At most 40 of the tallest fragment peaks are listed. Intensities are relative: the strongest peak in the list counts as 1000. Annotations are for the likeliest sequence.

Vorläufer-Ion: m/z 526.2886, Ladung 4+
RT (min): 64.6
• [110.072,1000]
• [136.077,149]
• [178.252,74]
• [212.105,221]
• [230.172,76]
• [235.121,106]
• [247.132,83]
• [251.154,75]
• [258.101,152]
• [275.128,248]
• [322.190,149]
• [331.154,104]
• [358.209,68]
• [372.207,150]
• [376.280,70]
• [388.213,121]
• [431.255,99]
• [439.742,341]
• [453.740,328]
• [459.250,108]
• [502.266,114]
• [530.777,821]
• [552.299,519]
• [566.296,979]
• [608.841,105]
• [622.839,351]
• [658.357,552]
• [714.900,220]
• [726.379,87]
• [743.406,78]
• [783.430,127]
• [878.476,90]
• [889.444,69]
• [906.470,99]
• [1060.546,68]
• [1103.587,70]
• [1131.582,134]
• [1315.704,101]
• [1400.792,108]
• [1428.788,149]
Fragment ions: 251.154 = b2(2+) +[TMT6plex]-RD, 743.406 = b4 +QN, 372.207 = b4(2+), 906.470 = b5 +Y, 453.740 = b5(2+), 502.266 = b6(2+) +P, 1060.546 = b7 +G, 530.777 = b7(2+), 1131.582 = b8 +A, 566.296 = b8(2+), 622.839 = b9(2+) +I, 1315.704 = b10 +A, 658.357 = b10(2+), 1428.788 = b11 +I, 714.900 = b11(2+), 783.430 = b12(2+) +H, 726.379 = b4-NH3, 889.444 = b5-NH3, 878.476 = a5, 1103.587 = a8, 1400.792 = a11, 212.105 = int. PN, 235.121 = int. HP, 247.132 = int. HH-CO, 275.128 = int. HH, 322.190 = int. AIH, 388.213 = int. IHH, 459.250 = int. AIHH, 110.072 = imm. H, 136.077 = imm. Y, 230.172 = whole tag
ID: [TMT6plex]-RDQNYPGAIAIHHPNVA (prob. 0.99)
Modified residues: a TMT 6/10/11-plex tag on the N-terminus; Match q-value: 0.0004; Protein match: Protease 1 (P15636); Location: 342-358; Observed mass: 2101.125 Da

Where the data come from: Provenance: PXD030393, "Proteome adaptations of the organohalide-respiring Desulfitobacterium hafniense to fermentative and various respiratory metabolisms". In terms of species, the sample is from Desulfitobacterium hafniense DCB-2. The sample: strain: DCB-2; material: cells; extract: OFF-Gel peptide fraction; fraction: 10. Digestion was done with trypsin. Instrument: Orbitrap Fusion Lumos, HCD.